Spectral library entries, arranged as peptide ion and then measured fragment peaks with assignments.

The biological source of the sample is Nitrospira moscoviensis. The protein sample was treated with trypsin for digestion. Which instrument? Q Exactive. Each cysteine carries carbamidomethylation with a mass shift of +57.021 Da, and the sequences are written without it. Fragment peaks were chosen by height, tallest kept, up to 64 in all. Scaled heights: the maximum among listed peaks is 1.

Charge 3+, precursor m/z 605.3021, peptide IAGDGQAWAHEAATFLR
<peaks>
(127.074,0.14)
(129.065,0.15) [internal AG]
(129.102,0.57)
(130.064,0.21)
(130.085,0.19)
(133.085,0.30)
(136.075,0.35)
(147.111,0.24)
(157.085,0.10)
(157.133,1.00) [a2]
(159.090,0.30) [Imm-W]
(169.133,0.09)
(173.127,0.15)
(175.118,0.52) [y1]
(183.112,0.10)
(183.148,0.13)
(185.127,0.55) [b2]
(186.086,0.19) [internal GQ]
(187.142,0.11)
(197.127,0.08)
(199.180,0.12)
(201.107,0.10)
(211.143,0.12)
(212.102,0.11)
(226.118,0.08)
(229.093,0.11)
(229.117,0.14)
(230.076,0.08) [internal GDG]
(235.106,0.23)
(242.147,0.09) [b3]
(244.093,0.09) [internal AGD]
(247.103,0.08)
(257.123,0.15) [internal GQA]
(271.176,0.08) [y2-NH3]
(288.201,0.08) [y2]
(301.112,0.12) [internal DGQ]
(318.139,0.08)
(358.134,0.09) [internal GDGQ]
(378.172,0.10)
(411.162,0.09)
(429.171,0.13)
(472.748,0.41) [y8^2+]
(484.251,0.14)
(508.268,0.09) [y9^2+]
(536.316,0.18) [y4]
(541.239,0.10)
(541.757,0.16)
(548.796,0.08)
(559.296,0.08)
(601.305,0.08) [y10^2+]
(607.355,0.28) [y5]
(636.828,0.16) [y11^2+]
(669.267,0.09)
(678.391,0.52) [y6]
(729.866,0.11)
(807.428,0.61) [y7]
(815.387,0.15) [y15^2+]
(850.908,0.16) [y16^2+]
(944.490,0.78) [y8]
(1015.527,0.73) [y9]
(1201.599,0.48) [y10]
(1203.625,0.10)
(1272.641,0.24) [y11]
(1273.623,0.12)
</peaks>
Confidence: 99%

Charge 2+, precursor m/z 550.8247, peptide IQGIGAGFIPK
<peaks>
(84.045,0.04) [Imm-Q-NH3]
(84.081,0.04) [Imm-K-NH3]
(86.097,1.00) [Imm-L/I]
(101.071,0.02) [Imm-Q]
(102.055,0.03)
(110.071,0.09)
(120.080,0.03) [Imm-F]
(129.065,0.06) [internal GA]
(129.102,0.05) [y1-H2O]
(131.117,0.21)
(147.076,0.02)
(147.112,0.06) [y1]
(157.133,0.04)
(167.054,0.03)
(185.127,0.04)
(186.087,0.05) [internal QG]
(199.179,0.04)
(208.095,0.04)
(214.154,0.02) [a2]
(221.083,0.02)
(225.042,0.05)
(225.122,0.09) [b2-NH3]
(226.154,0.06) [y2-H2O]
(227.174,0.04)
(239.093,0.10)
(241.080,0.02)
(242.148,0.14) [b2]
(244.164,0.35) [y2]
(254.148,0.02)
(258.107,0.04)
(282.144,0.03) [b3-NH3]
(295.102,0.02)
(298.211,0.02)
(299.061,0.04)
(299.170,0.13) [b3]
(305.159,0.04)
(325.187,0.02)
(333.153,0.07) [internal GAGF]
(339.165,0.03)
(341.675,0.03)
(353.180,0.02)
(357.247,0.04) [y3]
(401.218,0.04)
(410.202,0.02)
(418.242,0.04)
(446.238,0.04)
(455.720,0.03)
(467.222,0.04)
(475.263,0.05)
(485.258,0.04)
(503.259,0.06)
(514.301,0.02)
(545.284,0.10)
(561.338,0.03) [y5]
(588.348,0.05)
(598.330,0.04)
(613.306,0.02)
(614.293,0.02)
(616.338,0.02)
(682.338,0.02)
(689.395,0.06) [y7]
(726.392,0.02) [b8-H2O]
(859.501,0.08) [y9]
(910.433,0.04)
</peaks>
Confidence: 99%

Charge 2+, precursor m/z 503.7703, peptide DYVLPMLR
<peaks>
(70.066,0.24) [Imm-P]
(72.081,0.28) [Imm-V]
(72.451,0.03)
(72.455,0.15)
(72.460,0.07)
(72.463,0.08)
(73.047,0.07)
(75.252,0.03)
(75.839,0.03)
(84.081,0.10)
(85.040,0.04)
(86.097,0.27) [Imm-L/I]
(87.044,0.08)
(87.301,0.03)
(88.039,0.04) [a1]
(89.060,0.19)
(91.057,0.23)
(92.837,0.03)
(99.080,0.03)
(102.436,0.03)
(105.579,0.03)
(113.457,0.03)
(120.080,0.04)
(121.071,0.04)
(129.102,0.07)
(133.085,0.23)
(136.075,0.37) [Imm-Y]
(143.106,0.06)
(149.044,0.10)
(153.581,0.03)
(167.054,0.51)
(168.055,0.04)
(175.117,0.16) [y1]
(177.111,0.04)
(191.081,0.04)
(207.112,0.06)
(209.039,0.04)
(211.145,0.04) [internal LP]
(229.098,0.05) [internal PM]
(239.093,0.15)
(251.101,0.65) [a2]
(258.651,0.05) [y4^2+]
(279.096,0.46) [b2]
(281.049,0.08)
(299.026,0.05)
(299.060,1.00)
(302.722,0.04)
(342.079,0.03)
(344.973,0.24)
(359.025,0.13)
(415.034,0.15)
(447.586,0.04)
(499.263,0.06) [y4-NH3]
(514.750,0.04)
(516.294,0.43) [y4]
(582.947,0.05)
(629.371,0.16) [y5]
(630.385,0.04)
(710.877,0.04)
(728.445,0.17) [y6]
(729.436,0.05)
(836.087,0.05)
</peaks>
Confidence: 95%

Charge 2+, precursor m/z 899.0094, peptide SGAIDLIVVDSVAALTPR
<peaks>
(129.101,0.08)
(136.075,0.11)
(145.060,0.11) [b2]
(155.080,0.06)
(157.132,0.06) [internal AI-CO]
(159.091,0.09)
(171.075,0.12)
(175.119,0.19) [y1]
(185.127,0.06) [internal AI]
(185.164,0.06)
(197.127,0.06) [internal LT-H2O]
(201.122,0.08) [internal ID-CO]
(215.138,0.18) [internal LT]
(216.097,0.36) [b3]
(229.117,0.20) [internal ID]
(235.142,0.06)
(243.133,0.05)
(255.146,0.08) [y2-NH3]
(258.144,0.05) [internal SVA]
(272.170,0.23) [y2]
(284.159,0.11)
(285.118,0.05)
(300.154,0.09) [internal AID]
(301.186,0.12) [a4]
(311.171,0.06) [b4-H2O]
(313.113,0.09)
(326.169,0.10)
(328.185,0.07)
(329.182,0.20) [b4]
(331.124,0.13)
(342.201,0.15) [internal IDL]
(357.175,0.06) [internal GAID]
(373.218,0.26) [y3]
(397.247,0.07)
(398.201,0.10)
(416.211,0.10) [a5]
(426.196,0.34) [b5-H2O]
(441.269,0.05) [internal DLIV]
(442.267,0.07)
(444.207,0.49) [b5]
(486.302,0.05) [y4]
(512.268,0.14)
(529.296,0.09)
(539.279,0.21) [b6-H2O]
(543.276,0.06)
(557.281,0.32)
(558.294,0.06)
(628.374,0.17) [y6]
(656.358,0.10)
(670.372,0.14) [b7]
(702.370,0.11)
(727.443,0.08) [y7]
(769.443,0.06) [b8]
(800.491,0.07)
(814.474,0.42) [y8]
(929.500,0.42) [y9]
(1028.569,0.57) [y10]
(1030.557,0.05)
(1127.636,1.00) [y11]
(1240.719,0.42) [y12]
(1353.804,0.11) [y13]
(1402.720,0.12)
(1403.731,0.14)
(1468.836,0.17) [y14]
</peaks>
Confidence: 99%